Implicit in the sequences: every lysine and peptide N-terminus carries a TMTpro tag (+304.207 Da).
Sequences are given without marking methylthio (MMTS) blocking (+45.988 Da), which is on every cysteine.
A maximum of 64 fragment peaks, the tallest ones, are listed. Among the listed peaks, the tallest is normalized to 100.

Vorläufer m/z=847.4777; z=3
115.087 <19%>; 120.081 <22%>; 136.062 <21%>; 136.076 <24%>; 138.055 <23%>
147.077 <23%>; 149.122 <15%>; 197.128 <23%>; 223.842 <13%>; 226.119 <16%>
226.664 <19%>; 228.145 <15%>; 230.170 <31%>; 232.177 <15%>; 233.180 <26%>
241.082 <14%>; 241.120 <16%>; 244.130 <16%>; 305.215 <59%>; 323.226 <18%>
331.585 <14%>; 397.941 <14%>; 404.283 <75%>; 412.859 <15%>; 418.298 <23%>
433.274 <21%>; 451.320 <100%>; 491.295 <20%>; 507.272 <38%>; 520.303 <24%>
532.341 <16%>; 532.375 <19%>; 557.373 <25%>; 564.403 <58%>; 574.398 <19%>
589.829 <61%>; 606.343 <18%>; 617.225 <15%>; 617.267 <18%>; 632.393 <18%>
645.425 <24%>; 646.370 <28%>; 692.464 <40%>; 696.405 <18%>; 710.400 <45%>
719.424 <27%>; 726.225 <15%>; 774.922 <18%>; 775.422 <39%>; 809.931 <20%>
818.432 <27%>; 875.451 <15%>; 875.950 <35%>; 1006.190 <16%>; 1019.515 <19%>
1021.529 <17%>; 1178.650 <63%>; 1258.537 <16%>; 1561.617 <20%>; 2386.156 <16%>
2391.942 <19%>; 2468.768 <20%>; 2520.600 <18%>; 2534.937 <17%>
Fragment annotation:
imm. Y: 136.076
tag ion: 305.215
b1: 418.298
y1: 451.320
b2-NH3: 557.373
y2: 564.403
b2: 574.398
b7^2: 589.829
b8^2: 646.370
y3: 692.464
b9^2: 710.400
b10^2: 774.922
b11-NH3^2: 809.931
b11^2: 818.432
b12^2: 875.451
b7: 1178.650
Peptide call: LRPQTYDLQESNVQLK
Match probability: 99%
Other contenders: none
PTMs: only the fixed ones; Calculated monoisotopic mass: 2539.4255 Da; Explained intensity: 38%; Cleavages seen: 11 of 15; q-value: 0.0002; Source protein: Septin-8 (SEPTIN8, Q92599); Location: 83-98; Observed mass: 2539.411 Da

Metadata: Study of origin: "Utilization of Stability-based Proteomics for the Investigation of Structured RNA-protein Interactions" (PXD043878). Species of origin: Homo sapiens. Sample details: strain: LNCaP; material: nuclear lysate. Proteolytic enzyme: trypsin. Instrument: Orbitrap Exploris 480, HCD.